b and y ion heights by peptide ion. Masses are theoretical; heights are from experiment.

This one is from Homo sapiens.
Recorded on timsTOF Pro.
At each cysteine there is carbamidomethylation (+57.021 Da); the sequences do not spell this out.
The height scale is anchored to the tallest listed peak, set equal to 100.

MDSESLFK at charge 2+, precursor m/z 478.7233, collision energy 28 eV
247.075 52 b(2)
294.181 64 y(2)
407.265 44 y(3)
494.297 57 y(4)
550.181 61 b(5)
623.340 48 y(5)
710.372 88 y(6)
810.334 52 b(7)
825.399 100 y(7)

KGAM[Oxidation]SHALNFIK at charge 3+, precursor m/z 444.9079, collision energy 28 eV
260.197 86 y(2)
314.647 100 b(6)^2
350.166 23 b(7)^2
406.708 98 b(8)^2
463.729 73 b(9)^2
521.308 28 y(4)
537.263 84 b(10)^2
628.287 36 b(6)
634.392 72 y(5)
699.324 72 b(7)
705.429 41 y(6)
812.408 43 b(8)
842.488 21 y(7)
926.451 26 b(9)
929.520 50 y(8)
1076.556 54 y(9)

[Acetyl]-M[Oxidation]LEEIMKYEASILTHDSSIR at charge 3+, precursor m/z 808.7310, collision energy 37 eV
408.204 69 y(7)^2
432.180 47 b(3)
462.267 44 y(4)
464.746 100 y(8)^2
564.804 66 y(10)^2
577.294 30 y(5)
664.844 52 y(12)^2
674.307 42 b(5)
714.353 61 y(6)
746.376 42 y(13)^2
815.401 61 y(7)
928.485 46 y(8)
1328.680 6 y(12)

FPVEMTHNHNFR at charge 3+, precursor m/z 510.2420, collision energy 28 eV
322.187 21 y(2)
412.699 27 y(6)^2
436.230 29 y(3)
463.223 84 y(7)^2
528.743 35 y(8)^2
573.289 14 y(4)
593.265 39 y(9)^2
642.799 100 y(10)^2
687.332 21 y(5)
691.325 16 y(11)^2
824.391 21 y(6)
925.439 34 y(7)
1185.522 18 y(9)
1284.590 7 y(10)

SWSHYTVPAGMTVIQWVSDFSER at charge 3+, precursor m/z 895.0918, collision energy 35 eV
538.262 54 y(4)
577.267 76 y(9)^2
653.289 65 y(5)
683.344 14 y(11)^2
709.332 45 b(13)^2
740.321 31 y(6)
829.903 60 b(15)^2
839.389 100 y(7)
861.389 22 b(7)
922.943 47 b(16)^2
1025.469 23 y(8)
1073.507 44 b(19)^2
1086.500 11 b(10)
1153.527 52 y(9)
1266.611 48 y(10)

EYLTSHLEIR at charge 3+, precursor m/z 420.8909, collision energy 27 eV
334.198 46 y(5)^2
417.246 36 y(3)
428.238 70 y(7)^2
530.330 100 y(4)
667.389 39 y(5)
754.421 44 y(6)
855.468 44 y(7)

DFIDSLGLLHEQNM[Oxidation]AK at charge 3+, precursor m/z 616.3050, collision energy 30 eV
376.187 46 b(3)
578.793 100 y(10)^2
678.851 89 y(12)^2
736.329 57 y(6)
736.364 75 y(13)^2
792.906 72 y(14)^2
873.388 53 y(7)
986.472 22 y(8)

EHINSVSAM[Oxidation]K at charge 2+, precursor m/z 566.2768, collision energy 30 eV
267.109 62 b(2)
294.148 47 y(2)
380.193 100 b(3)
452.217 73 y(4)
494.236 45 b(4)
638.318 44 y(6)
680.336 58 b(6)
752.361 64 y(7)
838.405 46 b(8)
865.445 15 y(8)
1002.504 19 y(9)

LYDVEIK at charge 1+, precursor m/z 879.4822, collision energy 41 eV
277.155 64 b(2)
389.239 83 y(3)
392.182 68 b(3)
488.308 100 y(4)
620.293 54 b(5)
733.377 19 b(6)